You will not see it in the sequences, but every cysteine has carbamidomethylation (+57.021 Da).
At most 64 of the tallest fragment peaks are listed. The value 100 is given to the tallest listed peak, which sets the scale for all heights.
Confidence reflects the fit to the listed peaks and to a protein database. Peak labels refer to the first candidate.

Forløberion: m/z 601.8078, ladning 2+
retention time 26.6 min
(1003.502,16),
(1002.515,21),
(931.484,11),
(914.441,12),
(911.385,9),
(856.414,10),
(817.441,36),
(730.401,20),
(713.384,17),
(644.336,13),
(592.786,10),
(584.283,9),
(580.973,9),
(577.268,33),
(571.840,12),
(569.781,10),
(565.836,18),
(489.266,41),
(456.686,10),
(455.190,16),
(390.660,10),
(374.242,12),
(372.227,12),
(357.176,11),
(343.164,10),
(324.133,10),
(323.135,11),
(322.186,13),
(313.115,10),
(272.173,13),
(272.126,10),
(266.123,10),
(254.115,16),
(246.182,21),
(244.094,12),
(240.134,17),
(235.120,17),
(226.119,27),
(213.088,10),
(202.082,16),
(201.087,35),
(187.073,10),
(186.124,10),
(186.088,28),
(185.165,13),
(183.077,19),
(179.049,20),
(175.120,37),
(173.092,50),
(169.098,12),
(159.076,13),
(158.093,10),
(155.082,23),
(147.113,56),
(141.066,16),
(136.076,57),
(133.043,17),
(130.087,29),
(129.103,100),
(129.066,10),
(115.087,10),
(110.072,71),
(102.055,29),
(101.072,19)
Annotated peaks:
m/z 147.113: y1
m/z 246.182: y2
m/z 374.242: y3
m/z 489.266: y4
m/z 730.401: y6
m/z 817.441: y7
m/z 931.484: y8
m/z 1002.515: y9
m/z 201.087: b2
m/z 272.126: b3
m/z 129.103: y1-18
m/z 130.087: y1-17
m/z 713.384: y6-17
m/z 914.441: y8-17
m/z 183.077: b2-18
m/z 254.115: b3-18
m/z 455.190: b5-18
m/z 102.055: a1
m/z 173.092: a2
m/z 357.176: internal-QID
m/z 101.072: immonium Q
Interpretation: EAANSQIDQVK - confident, 99%

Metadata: The digest was prepared with trypsin. The measurements used Q Exactive as the mass spectrometer and HCD for fragmentation.